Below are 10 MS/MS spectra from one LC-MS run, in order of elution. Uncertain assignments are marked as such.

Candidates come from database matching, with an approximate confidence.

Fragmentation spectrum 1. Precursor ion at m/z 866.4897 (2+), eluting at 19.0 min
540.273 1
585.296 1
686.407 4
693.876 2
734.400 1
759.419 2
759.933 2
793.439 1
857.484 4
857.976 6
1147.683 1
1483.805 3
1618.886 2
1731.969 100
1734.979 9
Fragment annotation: 686.41 y6; 1147.68 y10; 759.42 y13++; 1618.89 y14; 585.30 b5; 793.44 b14++; 734.40 b13-NH3++; 857.48 precursor-H2O++; 857.98 precursor-NH3++; 1731.97 precursor
Candidates, best first: {"LTQQNPVHKPIEVTK": 0.90}
Intensity explained: 88%

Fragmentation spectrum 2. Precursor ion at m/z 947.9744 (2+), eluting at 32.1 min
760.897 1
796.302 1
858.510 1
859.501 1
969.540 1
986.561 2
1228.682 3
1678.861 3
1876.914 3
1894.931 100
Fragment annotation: 858.51 y8; 986.56 y9; 1228.68 y11; 760.90 y13++; 1678.86 y15; 796.30 b7; 969.54 y9-NH3; 1894.93 precursor
Candidates, best first: {"TDASYEEIQGSQKPTLK": 0.90}
Intensity explained: 96%

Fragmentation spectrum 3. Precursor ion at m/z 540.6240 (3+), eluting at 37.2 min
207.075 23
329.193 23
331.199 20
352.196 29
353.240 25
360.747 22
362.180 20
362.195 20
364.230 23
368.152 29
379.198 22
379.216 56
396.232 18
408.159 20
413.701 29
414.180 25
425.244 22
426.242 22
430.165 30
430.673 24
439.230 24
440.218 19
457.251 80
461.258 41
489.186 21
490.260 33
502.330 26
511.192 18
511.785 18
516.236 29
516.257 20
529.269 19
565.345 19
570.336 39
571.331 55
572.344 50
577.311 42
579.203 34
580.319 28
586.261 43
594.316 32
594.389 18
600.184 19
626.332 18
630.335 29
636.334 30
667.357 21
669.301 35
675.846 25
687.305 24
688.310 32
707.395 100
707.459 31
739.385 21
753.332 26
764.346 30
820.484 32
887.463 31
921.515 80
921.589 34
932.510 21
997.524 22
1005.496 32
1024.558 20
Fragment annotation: 329.19 y3; 457.25 y4; 570.34 y5; 707.40 y6; 820.48 y7; 921.52 y8; 461.26 y8++; 594.32 y10++; 675.85 y11++; 440.22 y4-NH3; 352.20 internal HTL
Candidates, best first: {"LGVYEHTLHLQPGR": 0.99}
Intensity explained: 26%

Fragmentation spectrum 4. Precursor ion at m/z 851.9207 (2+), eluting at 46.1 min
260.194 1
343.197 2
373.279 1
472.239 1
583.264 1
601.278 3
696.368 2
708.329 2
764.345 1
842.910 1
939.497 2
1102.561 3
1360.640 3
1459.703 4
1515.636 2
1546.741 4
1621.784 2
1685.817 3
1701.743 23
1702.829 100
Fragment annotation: 260.19 y2; 939.50 y7; 1102.56 y8; 1360.64 y10; 343.20 b3; 472.24 b4; 601.28 b5; 764.35 b6; 583.26 b5-H2O; 842.91 precursor-H2O++; 1702.83 precursor
Candidates, best first: {"LTQEEYIHDWQIK": 0.90}
Intensity explained: 73%

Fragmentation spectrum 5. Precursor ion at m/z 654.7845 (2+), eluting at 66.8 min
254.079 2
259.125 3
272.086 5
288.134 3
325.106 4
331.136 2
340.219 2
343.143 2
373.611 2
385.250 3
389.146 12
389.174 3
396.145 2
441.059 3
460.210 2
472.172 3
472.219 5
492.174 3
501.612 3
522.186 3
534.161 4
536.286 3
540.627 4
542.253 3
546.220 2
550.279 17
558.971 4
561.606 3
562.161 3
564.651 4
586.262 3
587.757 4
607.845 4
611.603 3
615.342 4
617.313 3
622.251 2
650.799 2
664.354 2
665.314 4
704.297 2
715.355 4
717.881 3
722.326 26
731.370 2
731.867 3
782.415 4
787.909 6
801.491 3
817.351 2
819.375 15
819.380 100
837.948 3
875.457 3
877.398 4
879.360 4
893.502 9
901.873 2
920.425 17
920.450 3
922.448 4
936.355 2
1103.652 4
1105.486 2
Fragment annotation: 550.28 y4; 665.31 y5; 722.33 y6; 819.38 y7; 920.43 y8; 389.15 b3; 288.13 internal WT
Candidates, best first: {"SDWTPGDFMPR": 0.99}
Intensity explained: 48%

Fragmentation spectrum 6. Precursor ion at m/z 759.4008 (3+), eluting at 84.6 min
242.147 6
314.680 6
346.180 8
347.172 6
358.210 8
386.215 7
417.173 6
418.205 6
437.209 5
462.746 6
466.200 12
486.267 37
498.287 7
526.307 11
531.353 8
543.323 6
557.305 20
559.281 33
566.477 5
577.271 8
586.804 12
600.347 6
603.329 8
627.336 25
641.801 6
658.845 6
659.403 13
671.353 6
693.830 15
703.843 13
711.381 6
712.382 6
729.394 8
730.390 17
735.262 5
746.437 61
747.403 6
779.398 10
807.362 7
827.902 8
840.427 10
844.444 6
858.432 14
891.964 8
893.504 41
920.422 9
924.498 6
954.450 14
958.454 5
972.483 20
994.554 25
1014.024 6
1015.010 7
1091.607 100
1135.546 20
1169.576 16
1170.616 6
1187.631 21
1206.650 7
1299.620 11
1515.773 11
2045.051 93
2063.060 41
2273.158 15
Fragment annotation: 531.35 y5; 659.40 y6; 746.44 y7; 893.50 y8; 994.55 y9; 1091.61 y10; 603.33 y11++; 2063.06 y19; 1187.63 y11-H2O; 658.85 y12-H2O++; 844.44 y16-H2O++; 2045.05 y19-H2O; 924.50 b9-H2O; 242.15 internal QL; 347.17 internal FQA; 358.21 internal PLF; 418.21 internal FQAA; 486.27 internal PLFQ; 557.31 internal PLFQA
Candidates, best first: {"NVPLFQAATENPTFSQLTIGK": 0.90}
Intensity explained: 53%

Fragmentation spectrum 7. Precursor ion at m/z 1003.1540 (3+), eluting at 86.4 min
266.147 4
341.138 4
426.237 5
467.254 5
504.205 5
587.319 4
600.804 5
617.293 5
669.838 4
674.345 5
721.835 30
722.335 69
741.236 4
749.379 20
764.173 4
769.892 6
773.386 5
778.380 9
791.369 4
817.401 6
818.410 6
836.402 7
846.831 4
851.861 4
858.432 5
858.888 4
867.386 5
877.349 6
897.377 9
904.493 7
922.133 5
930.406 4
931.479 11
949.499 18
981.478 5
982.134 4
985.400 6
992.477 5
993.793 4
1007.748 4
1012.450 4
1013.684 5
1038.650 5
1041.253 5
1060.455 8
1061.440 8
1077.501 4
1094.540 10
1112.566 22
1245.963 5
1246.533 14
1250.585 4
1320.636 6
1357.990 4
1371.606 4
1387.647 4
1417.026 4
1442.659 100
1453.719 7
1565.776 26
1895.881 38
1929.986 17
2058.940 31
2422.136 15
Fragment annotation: 897.38 y8; 1060.46 y9; 1246.53 y11; 1442.66 y13; 721.84 y13++; 778.38 y14++; 1895.88 y18; 2058.94 y19; 2422.14 y22; 749.38 b7; 836.40 b8; 949.50 b9; 1112.57 b10; 1565.78 b15; 1077.50 y20-H2O++; 818.41 b8-H2O; 931.48 b9-H2O; 1094.54 b10-H2O; 1320.64 b13-NH3; 1929.99 b19-H2O
Candidates, best first: {"QTVSGIYSIYPAGDIPVSVYC(+57.02)EM(+15.99)ISGGK": 0.90}
Intensity explained: 59%

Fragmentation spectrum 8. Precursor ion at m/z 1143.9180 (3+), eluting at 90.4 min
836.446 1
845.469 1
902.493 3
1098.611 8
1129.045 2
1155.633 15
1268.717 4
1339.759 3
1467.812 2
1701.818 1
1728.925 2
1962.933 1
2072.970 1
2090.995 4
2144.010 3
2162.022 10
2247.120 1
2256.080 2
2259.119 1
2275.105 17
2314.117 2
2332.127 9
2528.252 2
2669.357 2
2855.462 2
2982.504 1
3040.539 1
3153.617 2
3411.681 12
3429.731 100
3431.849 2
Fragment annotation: 845.47 y8; 902.49 y9; 1098.61 y11; 1155.63 y12; 1268.72 y13; 1339.76 y14; 1467.81 y15; 836.45 y17++; 1728.93 y18; 2669.36 y26; 2855.46 y28; 3040.54 y30; 3153.62 y31; 1701.82 b15; 1962.93 b18; 2091.00 b19; 2162.02 b20; 2275.11 b21; 2332.13 b22; 2528.25 b24; 2982.50 b29; 2072.97 b19-H2O; 2144.01 b20-H2O; 1129.05 b21-H2O++; 2314.12 b22-H2O; 2247.12 a21; 3429.73 precursor
Candidates, best first: {"EFLGQSVDNLHGYLQGGFQAIGPVGGQVLEATK": 0.90}
Intensity explained: 92%

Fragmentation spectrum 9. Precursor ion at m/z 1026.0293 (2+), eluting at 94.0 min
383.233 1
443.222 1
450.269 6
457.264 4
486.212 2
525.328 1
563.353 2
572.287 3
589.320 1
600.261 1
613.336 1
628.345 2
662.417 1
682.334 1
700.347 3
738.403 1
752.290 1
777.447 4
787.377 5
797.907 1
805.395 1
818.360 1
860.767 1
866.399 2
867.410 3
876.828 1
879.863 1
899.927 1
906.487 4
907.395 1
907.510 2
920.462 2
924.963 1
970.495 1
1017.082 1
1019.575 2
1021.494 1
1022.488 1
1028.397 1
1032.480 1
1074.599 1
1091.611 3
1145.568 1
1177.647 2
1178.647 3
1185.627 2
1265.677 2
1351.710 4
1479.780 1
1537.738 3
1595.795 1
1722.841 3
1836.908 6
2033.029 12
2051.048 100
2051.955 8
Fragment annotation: 450.27 y4; 563.35 y5; 662.42 y6; 777.45 y7; 906.49 y8; 1019.58 y9; 1177.65 y11; 589.32 y11++; 1351.71 y13; 1479.78 y14; 797.91 y15++; 1836.91 y17; 457.26 b4; 572.29 b5; 700.35 b6; 787.38 b7; 1032.48 b10; 1145.57 b11; 682.33 b6-H2O; 2051.05 precursor; 1178.65 y11 isotope
Candidates, best first: {"ITIEDQSSSAIEDVLGFVK": 0.99}
Intensity explained: 68%

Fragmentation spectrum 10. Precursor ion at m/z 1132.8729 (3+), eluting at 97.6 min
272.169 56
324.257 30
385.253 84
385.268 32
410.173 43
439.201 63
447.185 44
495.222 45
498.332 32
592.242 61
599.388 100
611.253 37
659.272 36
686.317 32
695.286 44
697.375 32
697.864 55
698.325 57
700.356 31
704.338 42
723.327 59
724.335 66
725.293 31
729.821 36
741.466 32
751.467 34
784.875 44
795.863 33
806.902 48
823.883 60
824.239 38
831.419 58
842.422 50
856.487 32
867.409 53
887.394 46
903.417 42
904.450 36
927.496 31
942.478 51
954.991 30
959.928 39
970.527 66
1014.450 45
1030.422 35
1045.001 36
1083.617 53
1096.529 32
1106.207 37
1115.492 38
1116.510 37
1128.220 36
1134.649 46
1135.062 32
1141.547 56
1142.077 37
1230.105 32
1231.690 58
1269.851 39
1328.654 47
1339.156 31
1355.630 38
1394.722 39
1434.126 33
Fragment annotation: 272.17 y2; 385.25 y3; 498.33 y4; 599.39 y5; 741.47 y7; 856.49 y8; 970.53 y9; 1083.62 y10; 904.45 y18++; 1141.55 y22++; 495.22 b4; 723.33 b6; 1014.45 b8; 1115.49 b9; 831.42 y16-H2O++; 867.41 y17-NH3++; 1328.65 y25-H2O++; 592.24 b5-H2O
Candidates, best first: {"AFEFDIYQTPFMVGAAGSAYM(+15.99)INDAATILPR": 0.80, "AFEFDIYQTPFM(+15.99)VGAAGSAYMINDAATILPR": 0.10}

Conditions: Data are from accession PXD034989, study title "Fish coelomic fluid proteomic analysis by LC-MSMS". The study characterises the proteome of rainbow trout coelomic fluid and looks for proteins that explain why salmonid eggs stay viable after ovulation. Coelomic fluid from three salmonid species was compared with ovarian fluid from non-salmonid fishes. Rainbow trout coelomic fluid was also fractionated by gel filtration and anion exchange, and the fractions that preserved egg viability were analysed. Peptides were generated by digestion with trypsin. Analysis was carried out on timsTOF Pro.